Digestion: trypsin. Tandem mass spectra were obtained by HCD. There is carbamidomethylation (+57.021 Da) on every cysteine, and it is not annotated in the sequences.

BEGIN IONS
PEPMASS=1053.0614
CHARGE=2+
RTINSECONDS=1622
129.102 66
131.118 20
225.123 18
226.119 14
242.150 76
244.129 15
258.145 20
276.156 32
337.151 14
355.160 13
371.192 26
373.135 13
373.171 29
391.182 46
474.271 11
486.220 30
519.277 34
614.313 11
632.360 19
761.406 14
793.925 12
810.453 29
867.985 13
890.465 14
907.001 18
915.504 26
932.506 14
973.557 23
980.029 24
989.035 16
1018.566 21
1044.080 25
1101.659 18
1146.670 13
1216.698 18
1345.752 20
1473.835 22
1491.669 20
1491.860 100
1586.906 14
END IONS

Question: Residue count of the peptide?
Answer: Length: 17 residues.

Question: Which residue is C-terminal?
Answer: K (lysine).

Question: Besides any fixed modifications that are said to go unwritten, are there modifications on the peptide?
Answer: The answer is no.

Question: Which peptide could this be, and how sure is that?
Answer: LQEDKPTFKKEEIKDEK, 0.99

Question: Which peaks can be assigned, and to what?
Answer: 276.156 -> y(2) +EK, 391.182 -> y(3) +D, 519.277 -> y(4) +K, 632.360 -> y(5) +I, 761.406 -> y(6) +E, 810.453 -> y(13) 2+, 242.150 -> b(2) +LQ, 371.192 -> b(3) +E, 486.220 -> b(4) +D, 614.313 -> b(5) +K, 793.925 -> b(13) 2+, 129.102 -> y(1)-H2O, 258.145 -> y(2)-H2O, 373.171 -> y(3)-H2O, 225.123 -> b(2)-NH3, 244.129 -> DK internal, 373.135 -> QED internal, 474.271 -> KPTF internal